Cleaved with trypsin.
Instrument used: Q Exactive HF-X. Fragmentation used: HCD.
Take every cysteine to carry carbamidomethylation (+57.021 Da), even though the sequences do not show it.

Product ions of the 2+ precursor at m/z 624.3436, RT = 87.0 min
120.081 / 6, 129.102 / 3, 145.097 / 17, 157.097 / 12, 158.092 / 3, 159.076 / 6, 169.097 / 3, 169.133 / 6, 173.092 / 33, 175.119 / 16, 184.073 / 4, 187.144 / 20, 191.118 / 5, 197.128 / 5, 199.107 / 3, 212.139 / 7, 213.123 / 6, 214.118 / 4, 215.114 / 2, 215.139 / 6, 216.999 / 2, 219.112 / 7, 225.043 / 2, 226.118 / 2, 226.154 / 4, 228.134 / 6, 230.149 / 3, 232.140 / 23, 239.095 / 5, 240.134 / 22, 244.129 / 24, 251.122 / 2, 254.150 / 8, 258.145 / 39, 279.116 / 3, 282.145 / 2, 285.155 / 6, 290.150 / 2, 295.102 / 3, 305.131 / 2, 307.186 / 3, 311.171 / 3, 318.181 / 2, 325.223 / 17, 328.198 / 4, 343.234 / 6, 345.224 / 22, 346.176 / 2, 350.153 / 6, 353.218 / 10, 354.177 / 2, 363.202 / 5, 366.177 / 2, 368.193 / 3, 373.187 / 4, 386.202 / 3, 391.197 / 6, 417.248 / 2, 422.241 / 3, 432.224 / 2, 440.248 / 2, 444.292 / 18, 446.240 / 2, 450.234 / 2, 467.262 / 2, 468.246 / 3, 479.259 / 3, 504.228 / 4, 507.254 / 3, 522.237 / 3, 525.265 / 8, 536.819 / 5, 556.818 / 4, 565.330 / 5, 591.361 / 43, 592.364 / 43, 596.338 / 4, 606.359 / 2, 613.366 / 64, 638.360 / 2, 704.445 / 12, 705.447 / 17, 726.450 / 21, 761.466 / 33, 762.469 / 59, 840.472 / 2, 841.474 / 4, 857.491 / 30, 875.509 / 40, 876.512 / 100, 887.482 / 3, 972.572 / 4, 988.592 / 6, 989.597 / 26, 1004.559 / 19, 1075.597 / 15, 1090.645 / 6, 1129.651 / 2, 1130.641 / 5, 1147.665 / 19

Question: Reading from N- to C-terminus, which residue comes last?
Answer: Arginine (R)

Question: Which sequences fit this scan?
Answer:
1) TAAFMIPVLER (confidence 0.99)

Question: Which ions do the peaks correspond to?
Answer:
y(5)+	613.366
b(2)+	173.092
y(7)+	857.491
b(3)+	244.129
y(6)+	726.450
y(8)+	1004.559
a(2)+	145.097
y(1)+	175.119
y(9)+	1075.597
F immonium	120.081
internal AFM	350.153
b(4)+	391.197
a(4)+	363.202
b(5)-H2O+	504.228
y(5)-NH3+	596.338
b(4)-H2O+	373.187
b(5)+	522.237
y(5)++	307.186
y(1)-NH3+	158.092
y(7)-NH3+	840.472
b(3)-H2O+	226.118
y(3)+	417.248
internal AAF	290.150
Likely co-fragmented peptide: VGTLNGLFVLGR (2+), giving b(2)+ 157.097, y(2)+ 232.140, b(3)+ 258.145, y(3)+ 345.224, y(4)+ 444.292, y(5)+ 591.361, y(6)+ 704.445, y(7)+ 761.466, y(8)+ 875.509, y(9)+ 988.592